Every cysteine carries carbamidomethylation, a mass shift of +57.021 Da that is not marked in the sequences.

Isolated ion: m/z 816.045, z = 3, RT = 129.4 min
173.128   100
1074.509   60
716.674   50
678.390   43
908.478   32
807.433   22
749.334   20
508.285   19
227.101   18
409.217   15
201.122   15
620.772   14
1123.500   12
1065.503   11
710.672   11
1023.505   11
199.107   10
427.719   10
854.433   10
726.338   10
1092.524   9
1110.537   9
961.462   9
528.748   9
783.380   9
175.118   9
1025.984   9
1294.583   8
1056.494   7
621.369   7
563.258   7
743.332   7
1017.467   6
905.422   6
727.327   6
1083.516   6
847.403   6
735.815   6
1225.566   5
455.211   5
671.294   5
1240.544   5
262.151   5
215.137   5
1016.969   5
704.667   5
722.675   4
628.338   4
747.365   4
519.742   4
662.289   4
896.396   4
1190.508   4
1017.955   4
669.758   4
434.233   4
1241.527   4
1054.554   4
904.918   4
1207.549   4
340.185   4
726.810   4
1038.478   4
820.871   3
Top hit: SLPELDRDKS[Phospho]DSDTEGLVFSR
Match probability: 75%
Competing matches: SLPELDRDKSDS[Phospho]DTEGLVFSR, probability 20%
Too few site-determining ions to place the modification firmly.
Peaks accounted for for the first candidate: a(2) at 173.128, y(1) at 175.118, internal-PE-CO at 199.107, b(2) at 201.122, internal-PE at 227.101, y(2) at 262.151, internal-LPE at 340.185, y(3) at 409.217, internal-PELD at 455.211, y(4) at 508.285, y(5) at 621.369, y(6) at 678.390, internal-PELDRD at 726.338, y(19)+++ at 749.334, prec-H3PO4+++ at 783.380, y(7) at 807.433, y(15)-H3PO4++ at 847.403, y(15)++ at 896.396, y(16)-H3PO4++ at 904.918, y(16)-H3PO4++ isotope at 905.422, y(8) at 908.478, y(17)-H3PO4++ at 961.462, y(9) at 1023.505, y(18)-H3PO4++ at 1025.984, b(9) at 1054.554, y(19)-H3PO4++ at 1074.509, y(10)-H2O at 1092.524, y(10) at 1110.537, y(19)++ at 1123.500, y(11)-H2O at 1207.549, y(11) at 1225.566, y(12)-H3PO4 at 1294.583

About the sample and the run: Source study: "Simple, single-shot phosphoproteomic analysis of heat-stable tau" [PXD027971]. Organisms in this study: Macaca mulatta and Rattus norvegicus. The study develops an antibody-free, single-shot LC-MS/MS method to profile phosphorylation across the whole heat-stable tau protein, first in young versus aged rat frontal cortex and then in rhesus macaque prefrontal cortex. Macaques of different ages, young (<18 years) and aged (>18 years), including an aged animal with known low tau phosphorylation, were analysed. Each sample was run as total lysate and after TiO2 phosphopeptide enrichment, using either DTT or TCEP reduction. The sample: material: dorsolateral prefrontal cortex; time: 15.5 years of age; age group: young; extract: heat-stable fraction, TiO2 phosphopeptide enrichment. Digestion protease: trypsin. Measured on Q Exactive.